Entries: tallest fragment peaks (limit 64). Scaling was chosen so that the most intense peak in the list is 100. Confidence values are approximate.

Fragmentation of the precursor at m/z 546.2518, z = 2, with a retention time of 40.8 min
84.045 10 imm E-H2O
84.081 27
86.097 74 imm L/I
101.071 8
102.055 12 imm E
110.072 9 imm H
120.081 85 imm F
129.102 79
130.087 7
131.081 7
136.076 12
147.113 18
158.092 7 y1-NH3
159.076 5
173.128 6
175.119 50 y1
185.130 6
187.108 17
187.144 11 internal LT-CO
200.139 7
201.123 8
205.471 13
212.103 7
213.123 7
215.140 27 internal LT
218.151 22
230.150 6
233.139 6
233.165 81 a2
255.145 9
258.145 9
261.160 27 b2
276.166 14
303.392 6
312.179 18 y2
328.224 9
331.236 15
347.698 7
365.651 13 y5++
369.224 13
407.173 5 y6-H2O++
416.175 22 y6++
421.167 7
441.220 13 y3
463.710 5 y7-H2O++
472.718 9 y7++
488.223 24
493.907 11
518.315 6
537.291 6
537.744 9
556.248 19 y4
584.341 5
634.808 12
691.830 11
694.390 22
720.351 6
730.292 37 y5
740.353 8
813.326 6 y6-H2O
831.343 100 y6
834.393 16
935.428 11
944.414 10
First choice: FLTC(pam)DEHR
Match probability: 90%
Runners-up: none in contention
Molecular formula: C46H70N14O15S
Error: +2.3 ppm
Matched intensity: 56%
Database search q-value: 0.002
Protein's organism: Homo sapiens
Measured neutral mass: 1090.489 Da
Order not fixed by the main ion series: none

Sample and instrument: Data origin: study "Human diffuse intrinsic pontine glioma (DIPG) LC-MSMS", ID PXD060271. Organism(s): Homo sapiens. The proteins had been digested by trypsin. Measured on Q Exactive HF (HCD).